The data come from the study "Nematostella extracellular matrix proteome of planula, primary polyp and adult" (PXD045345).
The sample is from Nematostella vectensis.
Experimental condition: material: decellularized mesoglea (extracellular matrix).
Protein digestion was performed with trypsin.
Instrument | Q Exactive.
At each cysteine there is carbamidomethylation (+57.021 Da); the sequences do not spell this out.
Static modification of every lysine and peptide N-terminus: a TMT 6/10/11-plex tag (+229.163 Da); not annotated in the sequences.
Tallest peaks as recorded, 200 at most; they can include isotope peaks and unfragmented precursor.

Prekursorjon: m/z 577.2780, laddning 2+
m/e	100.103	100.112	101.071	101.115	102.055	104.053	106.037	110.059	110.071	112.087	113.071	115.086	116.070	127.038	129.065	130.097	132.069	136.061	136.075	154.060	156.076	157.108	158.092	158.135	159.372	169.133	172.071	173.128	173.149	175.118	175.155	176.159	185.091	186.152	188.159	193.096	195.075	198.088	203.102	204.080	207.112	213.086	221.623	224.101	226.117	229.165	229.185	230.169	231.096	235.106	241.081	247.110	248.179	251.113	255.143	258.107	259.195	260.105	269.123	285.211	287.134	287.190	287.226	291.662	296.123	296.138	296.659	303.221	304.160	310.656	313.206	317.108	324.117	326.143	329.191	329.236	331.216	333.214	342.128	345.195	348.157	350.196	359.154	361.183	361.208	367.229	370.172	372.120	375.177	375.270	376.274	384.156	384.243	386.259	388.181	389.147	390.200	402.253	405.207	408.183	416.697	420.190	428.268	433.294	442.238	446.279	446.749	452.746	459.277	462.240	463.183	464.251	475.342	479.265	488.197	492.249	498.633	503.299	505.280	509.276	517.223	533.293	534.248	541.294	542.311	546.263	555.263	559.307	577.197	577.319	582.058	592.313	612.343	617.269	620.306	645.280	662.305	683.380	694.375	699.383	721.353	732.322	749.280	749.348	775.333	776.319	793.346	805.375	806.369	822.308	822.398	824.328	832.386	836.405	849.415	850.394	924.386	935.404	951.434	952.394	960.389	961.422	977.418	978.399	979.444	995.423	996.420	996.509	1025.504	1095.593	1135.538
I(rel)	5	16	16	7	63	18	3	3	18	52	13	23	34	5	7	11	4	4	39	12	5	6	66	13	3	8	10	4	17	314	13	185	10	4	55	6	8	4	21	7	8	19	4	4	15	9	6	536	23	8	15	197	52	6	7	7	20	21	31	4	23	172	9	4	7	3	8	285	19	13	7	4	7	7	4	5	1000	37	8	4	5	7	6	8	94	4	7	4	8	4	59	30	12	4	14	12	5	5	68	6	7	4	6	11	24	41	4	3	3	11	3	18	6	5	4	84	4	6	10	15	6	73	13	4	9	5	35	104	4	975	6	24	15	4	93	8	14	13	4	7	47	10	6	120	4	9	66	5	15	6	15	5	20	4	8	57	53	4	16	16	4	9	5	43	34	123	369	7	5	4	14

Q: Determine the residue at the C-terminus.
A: Arginine, i.e. R.

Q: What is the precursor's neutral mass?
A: Mass (neutral) 1152.541 Da, computed as (m/z − 1.00728) × 2.

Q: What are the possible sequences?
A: MMQETER [almost certain, 99%]

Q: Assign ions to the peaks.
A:
  175.118 y1 +R
  304.160 y2 +E
  405.207 y3 +T
  534.248 y4 +E
  662.305 y5 +Q
  793.346 y6 +M
  361.208 b1 +M
  492.249 b2 +M
  620.306 b3 +Q
  749.348 b4 +E
  850.394 b5 +T
  979.444 b6 +E
  157.108 y1-H2O
  158.092 y1-NH3
  287.134 y2-NH3
  388.181 y3-NH3
  517.223 y4-NH3
  645.280 y5-NH3
  775.333 y6-H2O
  776.319 y6-NH3
  732.322 b4-NH3
  832.386 b5-H2O
  961.422 b6-H2O
  333.214 a1
  464.251 a2
  592.313 a3
  721.353 a4
  822.398 a5
  359.154 internal QET
  389.147 internal MQE
  488.197 internal QETE
  101.071 imm. Q
  102.055 imm. E
  104.053 imm. M
  112.087 imm. R-NH3
  230.169 cleaved tag

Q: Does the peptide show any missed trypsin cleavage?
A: Zero missed sites.

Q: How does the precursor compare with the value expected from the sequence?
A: Calculation gives m/z 577.2808, hence an error of -4.8 ppm.

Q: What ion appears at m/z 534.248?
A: m/z 534.248 = y4; the last 4 residues (ETER), charge 1+.